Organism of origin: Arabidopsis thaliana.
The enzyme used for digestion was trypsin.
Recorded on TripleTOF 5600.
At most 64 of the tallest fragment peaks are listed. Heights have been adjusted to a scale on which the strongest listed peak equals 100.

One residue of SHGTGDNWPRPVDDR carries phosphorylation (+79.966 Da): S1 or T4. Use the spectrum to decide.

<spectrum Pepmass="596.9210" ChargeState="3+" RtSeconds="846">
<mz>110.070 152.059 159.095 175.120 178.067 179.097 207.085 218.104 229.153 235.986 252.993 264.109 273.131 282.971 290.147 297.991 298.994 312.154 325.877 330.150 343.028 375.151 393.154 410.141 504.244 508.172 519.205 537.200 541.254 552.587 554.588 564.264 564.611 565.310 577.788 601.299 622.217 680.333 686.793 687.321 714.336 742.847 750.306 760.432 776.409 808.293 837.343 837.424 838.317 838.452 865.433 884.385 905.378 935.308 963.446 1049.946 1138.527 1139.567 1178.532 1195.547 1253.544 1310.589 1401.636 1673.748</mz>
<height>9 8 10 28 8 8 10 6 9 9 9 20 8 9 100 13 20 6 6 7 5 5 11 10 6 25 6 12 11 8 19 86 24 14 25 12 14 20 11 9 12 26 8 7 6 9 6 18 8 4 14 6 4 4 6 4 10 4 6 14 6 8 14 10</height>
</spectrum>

Site = S1; peptide = S[Phospho]HGTGDNWPRPVDDR. The ions y12 2+ at 714.336 and y13 2+ at 742.847 fit S1 and not T4.

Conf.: 99%
Labelled peaks: 110.070 imm. H, 175.120 y1, 207.085 b2-H3PO4, 264.109 b3-H3PO4, 290.147 y2, 312.154 int. PVD, 504.244 y4, 508.172 b9-NH3 2+, 537.200 b6-H3PO4, 541.254 y14 3+, 564.264 prec-H3PO4 3+, 565.310 int. PRPVD, 577.788 y9 2+, 601.299 y5, 714.336 y12 2+, 742.847 y13 2+, 750.306 b13 2+, 837.343 b8-H3PO4, 837.424 y7-NH3, 935.308 b8, 1401.636 b13-H3PO4